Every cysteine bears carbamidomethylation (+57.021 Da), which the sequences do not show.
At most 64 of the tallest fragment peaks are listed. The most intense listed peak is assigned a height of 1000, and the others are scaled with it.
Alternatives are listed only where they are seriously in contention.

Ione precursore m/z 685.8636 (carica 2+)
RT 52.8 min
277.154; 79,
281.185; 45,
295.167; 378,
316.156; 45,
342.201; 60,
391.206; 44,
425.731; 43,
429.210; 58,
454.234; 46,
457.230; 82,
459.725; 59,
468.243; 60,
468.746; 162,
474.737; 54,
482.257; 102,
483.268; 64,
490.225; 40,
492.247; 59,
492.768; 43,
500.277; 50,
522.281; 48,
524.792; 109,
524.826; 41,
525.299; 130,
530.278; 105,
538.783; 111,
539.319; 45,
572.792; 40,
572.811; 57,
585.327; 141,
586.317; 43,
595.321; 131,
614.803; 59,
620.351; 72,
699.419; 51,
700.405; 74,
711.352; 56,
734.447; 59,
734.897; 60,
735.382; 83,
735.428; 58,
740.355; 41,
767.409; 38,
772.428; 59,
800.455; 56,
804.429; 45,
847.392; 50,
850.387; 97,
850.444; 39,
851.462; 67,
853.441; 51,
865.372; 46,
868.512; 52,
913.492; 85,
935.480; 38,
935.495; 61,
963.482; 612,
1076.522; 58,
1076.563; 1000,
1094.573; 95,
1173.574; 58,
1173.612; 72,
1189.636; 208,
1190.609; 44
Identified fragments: b9 = 1076.56; b8 = 963.48; y2 = 295.17; b10 = 1189.64; b10++ = 595.32; b9++ = 538.78; b9-NH3++ = 530.28; y8-NH3++ = 482.26; b7 = 850.39; y9 = 1094.57; int. DDLL = 457.23; b2 = 277.15; b5 = 620.35; int. DLL = 342.20; b4 = 492.25; b10-H2O++ = 586.32; a8 = 935.48
Best candidate: LYNTKDDLLLY
Probability: 0.99
Not ruled out: n/a
Modified residues: none; Chemical formula: C64H99N13O20; Calculated monoisotopic mass: 1369.7129 Da; Bond coverage: 7 of 10; Protein: Olfactomedin 4 (OLFM4, F1MVJ8); Position in protein: 335-345; Measured neutral mass: 1369.713 Da; Order not fixed by the main ion series: L1-Y2, N3-T4

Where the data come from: Sample species: Bos taurus. Sample conditions: material: feces; setting: rewilded free-ranging herd, forest and coastal foraging; extract: microbial cell protein, in-gel tryptic digest. The enzyme used for digestion was trypsin. The instrument was timsTOF Pro.